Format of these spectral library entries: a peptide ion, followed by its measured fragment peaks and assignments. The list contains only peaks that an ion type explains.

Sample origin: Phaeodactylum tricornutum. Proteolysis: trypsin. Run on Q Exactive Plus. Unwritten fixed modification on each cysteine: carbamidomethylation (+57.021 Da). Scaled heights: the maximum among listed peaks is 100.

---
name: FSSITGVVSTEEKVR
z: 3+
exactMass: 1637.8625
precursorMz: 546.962
ions:
  120.081: 100  # imm(F)
  159.077: 6  # int(TG)
  171.149: 27  # int(VV-CO)
  173.128: 20  # int(SI-CO)
  175.119: 13  # y1+
  199.144: 10  # int(VV)
  201.123: 9  # int(SI)
  207.113: 26  # a2+
  217.098: 9  # b2-H2O+
  235.107: 9  # b2+
  258.144: 16  # int(EK)
  304.129: 11  # b3-H2O+
  424.727: 6  # y7++
  474.262: 8  # y8++
  531.326: 7  # y4+
  552.307: 5  # y10++
  602.831: 8  # y11++
  660.367: 7  # y5+
  761.413: 12  # y6+
  848.446: 38  # y7+
  947.516: 31  # y8+
  1103.607: 11  # y10+
  1204.655: 10  # y11+
Estimated probability: 99%